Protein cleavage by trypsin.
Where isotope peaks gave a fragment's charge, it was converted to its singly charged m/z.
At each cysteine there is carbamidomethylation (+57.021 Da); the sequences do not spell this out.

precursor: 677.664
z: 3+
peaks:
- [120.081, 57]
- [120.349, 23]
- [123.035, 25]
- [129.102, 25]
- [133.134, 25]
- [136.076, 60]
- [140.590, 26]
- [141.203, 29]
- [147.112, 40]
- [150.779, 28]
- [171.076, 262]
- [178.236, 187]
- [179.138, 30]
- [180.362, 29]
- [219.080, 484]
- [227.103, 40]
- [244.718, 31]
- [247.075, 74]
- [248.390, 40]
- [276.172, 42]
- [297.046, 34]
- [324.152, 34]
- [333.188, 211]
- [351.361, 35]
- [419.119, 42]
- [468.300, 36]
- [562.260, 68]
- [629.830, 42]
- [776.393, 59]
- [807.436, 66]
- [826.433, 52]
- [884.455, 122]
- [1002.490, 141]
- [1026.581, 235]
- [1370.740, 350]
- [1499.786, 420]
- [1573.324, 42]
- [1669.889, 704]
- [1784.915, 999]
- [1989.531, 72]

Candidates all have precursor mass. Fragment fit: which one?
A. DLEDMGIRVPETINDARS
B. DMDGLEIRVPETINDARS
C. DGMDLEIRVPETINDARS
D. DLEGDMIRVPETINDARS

B
b and y ion matches: 5 for A, 10 for B, 7 for C and 5 for D.

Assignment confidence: near certain, 99%
Fragment matches: 219.080 [a2], 227.103 [int(PE)], 247.075 [b2], 333.188 [y3], 419.119 [b4], 562.260 [y5], 776.393 [y7], 884.455 [y16-17^2+], 1002.490 [y9], 1370.740 [y12], 1499.786 [y13], 1669.889 [y15], 1784.915 [y16]